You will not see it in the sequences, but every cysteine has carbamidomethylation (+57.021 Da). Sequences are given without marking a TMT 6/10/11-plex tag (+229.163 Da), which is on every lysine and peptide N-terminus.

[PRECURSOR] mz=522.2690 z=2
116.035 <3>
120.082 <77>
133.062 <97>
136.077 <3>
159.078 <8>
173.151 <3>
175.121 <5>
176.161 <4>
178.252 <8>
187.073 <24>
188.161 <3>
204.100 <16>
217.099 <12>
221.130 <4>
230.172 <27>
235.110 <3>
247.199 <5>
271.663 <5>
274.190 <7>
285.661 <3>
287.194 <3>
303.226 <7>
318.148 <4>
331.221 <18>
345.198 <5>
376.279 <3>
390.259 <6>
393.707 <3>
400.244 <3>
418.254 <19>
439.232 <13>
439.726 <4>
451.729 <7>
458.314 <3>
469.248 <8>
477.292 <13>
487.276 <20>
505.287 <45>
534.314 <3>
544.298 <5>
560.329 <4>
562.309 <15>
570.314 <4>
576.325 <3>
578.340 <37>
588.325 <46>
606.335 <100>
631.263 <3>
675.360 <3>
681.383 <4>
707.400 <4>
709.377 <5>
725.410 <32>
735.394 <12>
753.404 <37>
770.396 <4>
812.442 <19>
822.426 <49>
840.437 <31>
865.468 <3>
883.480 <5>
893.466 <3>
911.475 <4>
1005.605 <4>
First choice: TSSTFSAN (confident, 99%)
Modified residues: only the fixed ones | Chemical formula: C41[13C]4H71N10[15N]O17 | Monoisotopic mass: 1042.5134 Da | Precursor error: +9.6 ppm | Intensity explained: 82% | Bonds covered: 7 of 7 | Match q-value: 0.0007 | Organism: Desulfitobacterium hafniense | Measured neutral mass: 1042.523 Da | Cleavage: one end was not made by the enzyme | Residues whose order the peaks leave open: none
Peak labels:
606.335	b4
133.062	y1
120.082	immonium F
822.426	b6-H2O
588.325	b4-H2O
505.287	b3
753.404	b5
578.340	a4
725.410	a5
840.437	b6
230.172	intact tag
187.073	y2-NH3
487.276	b3-H2O
418.254	b2
812.442	a6
331.221	b1
204.100	y2
477.292	a3
735.394	b5-H2O
217.099	int(FS-H2O)
159.078	int(SA)
303.226	a1
390.259	a2
883.480	a7
911.475	b7
400.244	b2-H2O
116.035	y1-NH3
235.110	int(FS)
893.466	b7-H2O

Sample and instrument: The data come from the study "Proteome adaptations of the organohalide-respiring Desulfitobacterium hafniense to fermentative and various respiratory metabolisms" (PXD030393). Species sampled: Desulfitobacterium hafniense DCB-2. Sample conditions: strain: DCB-2; material: cells; extract: OFF-Gel peptide fraction; fraction: 06. Digestion was done with trypsin. Fragmentation by HCD; spectra measured on Orbitrap Fusion Lumos.